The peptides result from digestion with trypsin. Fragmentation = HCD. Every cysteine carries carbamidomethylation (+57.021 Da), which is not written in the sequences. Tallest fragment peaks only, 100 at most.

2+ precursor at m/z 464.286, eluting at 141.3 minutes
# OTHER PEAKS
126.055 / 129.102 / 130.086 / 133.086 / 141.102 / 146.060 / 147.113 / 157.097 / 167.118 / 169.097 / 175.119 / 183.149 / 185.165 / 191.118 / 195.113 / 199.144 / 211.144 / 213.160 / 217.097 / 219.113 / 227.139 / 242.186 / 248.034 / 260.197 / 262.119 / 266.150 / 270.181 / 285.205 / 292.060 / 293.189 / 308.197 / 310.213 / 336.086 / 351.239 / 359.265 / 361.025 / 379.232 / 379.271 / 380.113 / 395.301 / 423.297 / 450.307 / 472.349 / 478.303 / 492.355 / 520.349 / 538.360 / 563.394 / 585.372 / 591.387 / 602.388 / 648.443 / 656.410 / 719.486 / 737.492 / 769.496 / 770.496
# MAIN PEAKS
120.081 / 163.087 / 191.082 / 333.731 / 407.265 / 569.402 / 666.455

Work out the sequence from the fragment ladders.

Since the precursor at m/z 464.286 has charge 2+, its neutral mass is 926.557 Da.

y series, C-terminal end first, starting from the mass of water plus a proton (19.018):
y1 147.113: +128.095 = K
y2 260.197: +113.084 = L/I
y3 359.265: +99.068 = V
y4 472.349: +113.084 = L/I
y5 569.402: +97.053 = P
y6 666.455: +97.053 = P
y7 737.492: +71.037 = A
The gap from the last y ion to the whole peptide (MH+) is 190.07, which corresponds to F with the terminal +43.01

In the b series, reading runs from the N-terminus and begins at a proton (1.007):
b1 191.082: +190.075 = F with the terminal +43.01
b2 262.119: +71.037 = A

Matched peptide: [+43.0058]-FAPPLVIK. Calculated mass: 926.559 Da. The mass differences alone cannot distinguish L from I.

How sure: firm
Explained peaks: y1 (147.113); y2 (260.197); y3 (359.265); y4 (472.349); y5 (569.402); y5 2+ (285.205); y6 (666.455); y6 2+ (333.731); y7 (737.492); b1 (191.082); b2 (262.119); y1-H2O (129.102); y1-NH3 (130.086); y2-H2O (242.186); a1 (163.087); int AP-CO (141.102); int PP-CO (167.118); int AP (169.097); int PL-CO (183.149); int LV-CO (185.165); int PP (195.113); int PL (211.144); int LV (213.160); int APP (266.150); int PPL (308.197); int PLV (310.213); int APPL (379.232); int PPLV (407.265); int PLVI (423.297); int PPLVI (520.349); immonium F (120.081)